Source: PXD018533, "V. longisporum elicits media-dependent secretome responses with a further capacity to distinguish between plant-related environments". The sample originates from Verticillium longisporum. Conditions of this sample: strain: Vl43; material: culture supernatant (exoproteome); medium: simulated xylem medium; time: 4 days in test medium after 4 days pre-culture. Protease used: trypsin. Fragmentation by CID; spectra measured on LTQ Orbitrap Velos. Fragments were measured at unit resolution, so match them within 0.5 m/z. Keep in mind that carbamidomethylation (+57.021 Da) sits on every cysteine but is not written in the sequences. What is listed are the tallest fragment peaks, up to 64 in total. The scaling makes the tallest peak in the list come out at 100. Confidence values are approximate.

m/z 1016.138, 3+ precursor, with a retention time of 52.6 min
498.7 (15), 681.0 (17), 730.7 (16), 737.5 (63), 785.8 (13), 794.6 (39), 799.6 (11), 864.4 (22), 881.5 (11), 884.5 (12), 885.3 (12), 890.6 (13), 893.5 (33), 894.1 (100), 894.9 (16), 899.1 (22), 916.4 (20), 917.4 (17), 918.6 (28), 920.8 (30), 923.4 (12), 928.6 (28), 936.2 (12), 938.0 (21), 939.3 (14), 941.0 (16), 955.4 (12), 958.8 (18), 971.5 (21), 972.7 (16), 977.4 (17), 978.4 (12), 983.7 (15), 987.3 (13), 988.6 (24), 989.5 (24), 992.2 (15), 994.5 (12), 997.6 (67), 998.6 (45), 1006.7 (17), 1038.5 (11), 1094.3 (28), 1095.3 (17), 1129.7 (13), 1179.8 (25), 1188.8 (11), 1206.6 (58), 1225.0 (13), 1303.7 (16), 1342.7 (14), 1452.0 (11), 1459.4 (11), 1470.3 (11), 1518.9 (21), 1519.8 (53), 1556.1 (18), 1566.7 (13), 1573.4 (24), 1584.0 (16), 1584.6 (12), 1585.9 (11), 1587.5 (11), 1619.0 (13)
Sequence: LSGEDADGLLCEAQNPGLPSEVITCGESK
Match confidence: 90%
Next best: none
Formula: C125H204N34O50S2; Intensity explained: 30%; Bond coverage: 9 of 28; From protein: Effector protein PevD1 like (HYQ45_011649, A0A8I2ZDY5); Protein positions: 60-88; Protein's organism: Verticillium longisporum; Residues whose order the peaks leave open: L1-L10, A13-Q14, P16-G17, P19-E21, V22-G26, E27-K29
What each peak is:
y17^2+ 894.1
y14^2+ 737.5
y11 1206.6
y15^2+ 794.6
y8 893.5
b18^2+ 920.8
b17^2+ 864.4
b10 971.5
y18^2+ 958.8
b26^2+ 1342.7
y19^2+ 1038.5